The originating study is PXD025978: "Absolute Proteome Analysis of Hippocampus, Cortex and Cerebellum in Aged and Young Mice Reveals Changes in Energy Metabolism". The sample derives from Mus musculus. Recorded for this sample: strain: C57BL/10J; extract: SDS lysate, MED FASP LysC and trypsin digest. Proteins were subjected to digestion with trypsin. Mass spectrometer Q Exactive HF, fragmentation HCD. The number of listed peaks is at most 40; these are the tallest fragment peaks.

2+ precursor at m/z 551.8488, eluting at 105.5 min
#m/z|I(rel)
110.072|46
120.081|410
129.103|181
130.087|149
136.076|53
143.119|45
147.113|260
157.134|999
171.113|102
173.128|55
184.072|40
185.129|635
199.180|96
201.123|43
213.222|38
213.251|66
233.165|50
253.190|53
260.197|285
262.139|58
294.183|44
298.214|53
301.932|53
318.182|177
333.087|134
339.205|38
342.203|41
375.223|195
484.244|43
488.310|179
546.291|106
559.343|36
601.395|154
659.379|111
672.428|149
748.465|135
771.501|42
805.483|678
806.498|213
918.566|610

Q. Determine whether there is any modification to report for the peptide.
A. No, there is none to report.

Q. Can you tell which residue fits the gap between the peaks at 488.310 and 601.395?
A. Observed 113.085, residue mass 113.084, matched to leucine or isoleucine (L/I).

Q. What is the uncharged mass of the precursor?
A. (m/z − 1.00728) × 2 = 1101.683 Da.

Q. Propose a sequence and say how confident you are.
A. ALLGFLLDLK (very high, 99%)

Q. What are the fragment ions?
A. a2 157.134, y7 805.483, b2 185.129, y8 918.566, immonium F 120.081, y2 260.197, y1 147.113, y3 375.223, y1-18 129.103, y4 488.310, int LGF 318.182, y5 601.395, y1-17 130.087, y6 748.465, int LG 171.113, b3 298.214, int LG-28 143.119, int LLD 342.203

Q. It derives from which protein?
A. Plasma membrane calcium-transporting ATPase 1 (Atp2b1, G5E829), residues 548 to 557.

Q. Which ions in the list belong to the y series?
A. y1, y2, y3, y4, y5, y6, y7 and y8.

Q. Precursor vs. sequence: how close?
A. The error is +3.0 ppm relative to the theoretical m/z of 551.8472.

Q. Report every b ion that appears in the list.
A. b2 and b3.